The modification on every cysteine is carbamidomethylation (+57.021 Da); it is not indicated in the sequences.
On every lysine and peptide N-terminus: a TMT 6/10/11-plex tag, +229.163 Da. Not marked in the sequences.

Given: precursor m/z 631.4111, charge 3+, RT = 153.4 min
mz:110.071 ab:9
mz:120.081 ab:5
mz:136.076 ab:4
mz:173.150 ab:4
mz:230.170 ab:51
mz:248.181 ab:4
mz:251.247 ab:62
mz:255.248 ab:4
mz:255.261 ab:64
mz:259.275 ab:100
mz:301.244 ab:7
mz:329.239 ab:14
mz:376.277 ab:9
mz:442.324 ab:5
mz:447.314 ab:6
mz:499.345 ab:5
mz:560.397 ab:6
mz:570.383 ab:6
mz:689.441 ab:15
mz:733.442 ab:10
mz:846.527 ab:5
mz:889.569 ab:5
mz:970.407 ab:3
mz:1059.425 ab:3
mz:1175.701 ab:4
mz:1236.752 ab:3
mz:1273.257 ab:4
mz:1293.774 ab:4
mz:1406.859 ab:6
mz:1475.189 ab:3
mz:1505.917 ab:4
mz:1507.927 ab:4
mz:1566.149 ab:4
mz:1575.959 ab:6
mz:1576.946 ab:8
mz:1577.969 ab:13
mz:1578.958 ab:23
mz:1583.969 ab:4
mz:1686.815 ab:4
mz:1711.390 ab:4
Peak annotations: y(1) (376.277); y(2) (447.314); y(3) (560.397); y(4) (689.441); b(1) (329.239); b(2) (442.324); b(3) (499.345); b(4) (570.383); b(5) (733.442); b(6) (846.527); a(1) (301.244); imm Y (136.076); cleaved tag (230.170)
Possible identities:
- VLGAYIKELAK (99%)
PTMs: only the fixed ones
Elemental formula: C81[13C]12H157N16[15N]3O21
Monoisotopic mass: 1891.2115 Da
Precursor mass error: -0.0 ppm
Matched intensity: 28%
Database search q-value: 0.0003
Protein's organism: Mytilus galloprovincialis
Order not shown by the fragments: none

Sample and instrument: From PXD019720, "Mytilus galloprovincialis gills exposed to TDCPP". The sample derives from Mytilus galloprovincialis. Experimental condition: run type: fraction series; material: gills; mixed conditions: control, solvent control (acetone) and TDCPP 10 µg/L at 7 and 28 days; extract: high pH reversed-phase peptide fraction; fraction: fraction 8. Proteins were cut into peptides with trypsin. Instrument used: LTQ Orbitrap Elite.